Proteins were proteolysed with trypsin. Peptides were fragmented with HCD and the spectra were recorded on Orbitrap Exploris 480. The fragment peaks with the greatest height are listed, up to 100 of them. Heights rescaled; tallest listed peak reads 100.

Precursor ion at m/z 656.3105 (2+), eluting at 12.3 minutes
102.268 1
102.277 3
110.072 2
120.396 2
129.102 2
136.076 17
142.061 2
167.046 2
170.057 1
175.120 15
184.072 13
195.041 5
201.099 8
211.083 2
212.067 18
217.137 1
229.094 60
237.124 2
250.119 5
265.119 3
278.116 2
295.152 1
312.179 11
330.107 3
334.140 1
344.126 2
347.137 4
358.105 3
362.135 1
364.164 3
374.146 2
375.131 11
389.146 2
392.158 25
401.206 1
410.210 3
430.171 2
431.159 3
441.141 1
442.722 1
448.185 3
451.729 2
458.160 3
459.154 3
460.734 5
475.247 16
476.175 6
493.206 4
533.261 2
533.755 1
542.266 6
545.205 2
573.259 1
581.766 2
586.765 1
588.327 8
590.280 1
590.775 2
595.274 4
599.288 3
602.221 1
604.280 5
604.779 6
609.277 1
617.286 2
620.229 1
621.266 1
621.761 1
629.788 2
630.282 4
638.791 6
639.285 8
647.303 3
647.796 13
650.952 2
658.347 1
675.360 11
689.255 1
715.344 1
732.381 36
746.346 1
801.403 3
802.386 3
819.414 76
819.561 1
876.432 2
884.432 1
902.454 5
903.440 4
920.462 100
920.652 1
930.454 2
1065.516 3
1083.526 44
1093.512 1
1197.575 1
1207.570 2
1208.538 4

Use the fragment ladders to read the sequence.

The 2+ precursor ion, m/z 656.3105, has neutral mass 1310.606 Da.

Here is the y series, read from the C-terminus and starting from water plus a proton (19.018):
y1 175.120: +156.102 = R
y2 312.179: +137.059 = H
y3 475.247: +163.068 = Y
y4 588.327: +113.080 = L/I
y5 675.360: +87.033 = S
y6 732.381: +57.021 = G
y7 819.414: +87.033 = S
y8 920.462: +101.048 = T
y9 1083.526: +163.064 = Y
y10 1197.575: +114.049 = N
Interval from the last y ion to the full peptide (MH+): 114.04 = N

b ions in order from the N-terminus, measured from a proton (1.007):
b2 229.094: +228.087 = a gap that may be M + P, or N + N (this step gives no order)
b3 392.158: +163.064 = Y
b4 493.206: +101.048 = T

The peptide comes out as NNYTSGSIYHR, calculated mass 1310.600 Da. The mass differences alone cannot distinguish L from I.

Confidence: 99%
Identified fragments: immonium H (110.072), immonium Y (136.076), y1+ (175.120), a2+ (201.099), b2-H2O+ (211.083), b2-NH3+ (212.067), b2+ (229.094), YT-CO internal (237.124), NY-CO internal (250.119), YT internal (265.119), NY internal (278.116), y2-NH3+ (295.152), y2+ (312.179), a3+ (364.164), b3-H2O+ (374.146), b3-NH3+ (375.131), b3+ (392.158), y7-H2O++ (401.206), y7++ (410.210), y8-H2O++ (451.729), y8++ (460.734), y3+ (475.247), b4-NH3+ (476.175), b4+ (493.206), y9-H2O++ (533.261), y9-NH3++ (533.755), y9++ (542.266), y4+ (588.327), y10-H2O++ (590.280), y10-NH3++ (590.775), y10++ (599.288), b6-NH3+ (620.229), prec-H2O++ (647.303), prec-NH3++ (647.796), y5+ (675.360), y6+ (732.381), y7-H2O+ (801.403), y7-NH3+ (802.386), y7+ (819.414), y8-H2O+ (902.454), y8-NH3+ (903.440), y8+ (920.462), y9-H2O+ (1065.516), y9+ (1083.526), y10+ (1197.575)